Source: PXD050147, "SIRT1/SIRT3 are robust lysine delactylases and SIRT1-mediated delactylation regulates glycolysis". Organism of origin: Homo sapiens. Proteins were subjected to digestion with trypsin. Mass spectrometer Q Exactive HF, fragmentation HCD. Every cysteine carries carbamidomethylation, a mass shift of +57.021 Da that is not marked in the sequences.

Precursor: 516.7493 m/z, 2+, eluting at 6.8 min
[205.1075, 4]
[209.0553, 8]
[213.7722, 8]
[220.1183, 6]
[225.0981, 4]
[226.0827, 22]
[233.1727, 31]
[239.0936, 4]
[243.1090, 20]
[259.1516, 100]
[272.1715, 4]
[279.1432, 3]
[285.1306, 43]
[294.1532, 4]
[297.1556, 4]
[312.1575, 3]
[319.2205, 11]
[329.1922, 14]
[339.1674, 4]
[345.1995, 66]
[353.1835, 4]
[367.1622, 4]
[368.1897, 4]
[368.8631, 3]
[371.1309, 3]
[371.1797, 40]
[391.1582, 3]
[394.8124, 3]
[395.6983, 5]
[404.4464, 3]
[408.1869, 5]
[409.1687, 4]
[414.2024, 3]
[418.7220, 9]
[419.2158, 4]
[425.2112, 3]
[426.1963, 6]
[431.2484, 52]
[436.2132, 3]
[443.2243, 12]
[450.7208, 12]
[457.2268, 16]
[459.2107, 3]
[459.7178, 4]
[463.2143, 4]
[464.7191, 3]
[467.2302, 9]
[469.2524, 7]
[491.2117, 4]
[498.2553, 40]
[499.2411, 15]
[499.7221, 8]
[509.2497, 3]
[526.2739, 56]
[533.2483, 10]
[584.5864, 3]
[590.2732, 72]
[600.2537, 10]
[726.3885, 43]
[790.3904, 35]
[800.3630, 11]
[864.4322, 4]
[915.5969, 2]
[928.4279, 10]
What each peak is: 272.17: y2; 329.19: y3; 533.25: y5; 590.27: y6; 790.39: y7; 395.70: y7++; 243.11: b2; 443.22: b3; 469.25: y5-CH4SO; 526.27: y6-CH4SO; 726.39: y7-CH4SO; 225.10: b2-H2O; 226.08: b2-NH3; 425.21: b3-H2O; 426.20: b3-NH3
Peptide candidates:
#1 NQK(+72.02)GGM(+15.99)GPR: 0.90
Chemical formula: C40H69N15O15S | Share of listed intensity explained: 34% | Bonds covered: 5 of 8 | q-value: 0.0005 | From protein: Ubiquitin-like modifier-activating enzyme ATG7 (ATG7, O95352) | Protein positions: 307-315 | Protein's organism: Homo sapiens | Measured neutral mass: 1031.484 Da